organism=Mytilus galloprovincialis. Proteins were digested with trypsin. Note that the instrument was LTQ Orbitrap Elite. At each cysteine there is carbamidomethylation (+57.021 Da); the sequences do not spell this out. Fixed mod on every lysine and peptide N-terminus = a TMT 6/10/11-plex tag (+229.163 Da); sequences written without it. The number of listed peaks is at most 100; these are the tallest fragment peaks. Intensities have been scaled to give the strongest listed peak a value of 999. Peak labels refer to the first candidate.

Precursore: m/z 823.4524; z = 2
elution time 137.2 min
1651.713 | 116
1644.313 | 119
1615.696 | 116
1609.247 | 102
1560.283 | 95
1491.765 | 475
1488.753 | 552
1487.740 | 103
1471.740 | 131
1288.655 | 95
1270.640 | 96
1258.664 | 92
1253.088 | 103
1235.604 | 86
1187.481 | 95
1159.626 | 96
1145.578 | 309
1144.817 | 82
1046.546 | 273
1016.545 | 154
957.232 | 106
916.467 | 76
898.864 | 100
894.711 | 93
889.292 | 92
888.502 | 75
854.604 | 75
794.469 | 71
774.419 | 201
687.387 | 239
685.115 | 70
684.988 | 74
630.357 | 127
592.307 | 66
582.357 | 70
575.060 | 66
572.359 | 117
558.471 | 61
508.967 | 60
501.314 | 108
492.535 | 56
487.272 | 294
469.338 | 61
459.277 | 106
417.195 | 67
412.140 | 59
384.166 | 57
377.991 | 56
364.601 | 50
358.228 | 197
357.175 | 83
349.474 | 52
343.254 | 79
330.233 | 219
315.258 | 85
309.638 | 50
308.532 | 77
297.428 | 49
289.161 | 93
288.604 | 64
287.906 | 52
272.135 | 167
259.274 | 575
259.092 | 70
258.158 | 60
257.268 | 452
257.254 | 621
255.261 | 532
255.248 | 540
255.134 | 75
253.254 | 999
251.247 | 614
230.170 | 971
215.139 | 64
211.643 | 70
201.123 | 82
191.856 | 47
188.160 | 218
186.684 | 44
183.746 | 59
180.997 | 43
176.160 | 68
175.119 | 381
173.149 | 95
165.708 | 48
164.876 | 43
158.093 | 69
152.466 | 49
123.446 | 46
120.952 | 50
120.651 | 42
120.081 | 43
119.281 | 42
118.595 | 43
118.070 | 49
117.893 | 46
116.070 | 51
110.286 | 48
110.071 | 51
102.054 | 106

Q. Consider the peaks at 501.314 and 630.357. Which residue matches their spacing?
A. For a gap of 129.043, the match is glutamate (E), with residue mass 129.043.

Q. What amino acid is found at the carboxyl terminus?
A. Arginine, R.

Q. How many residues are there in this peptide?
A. It contains 12 residues.

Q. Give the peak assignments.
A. y1 (175.119) | y2 (289.161) | y4 (501.314) | y5 (630.357) | y9 (1046.546) | y10 (1159.626) | b1 (358.228) | b2 (487.272) | b4 (687.387) | b5 (774.419) | b7 (1016.545) | b8 (1145.578) | b9 (1258.664) | y1-NH3 (158.093) | y2-NH3 (272.135) | a1 (330.233) | a2 (459.277) | a3 (572.359) | internal-EISS (417.195) | E immonium (102.054) | whole tag (230.170)

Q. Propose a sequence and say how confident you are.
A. {"QEISSIEELVNR": 0.99}

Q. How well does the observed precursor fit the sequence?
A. Calculated m/z 823.4516 implies an error of +1.0 ppm.

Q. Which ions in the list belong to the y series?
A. y1, y2, y4, y5, y9 and y10.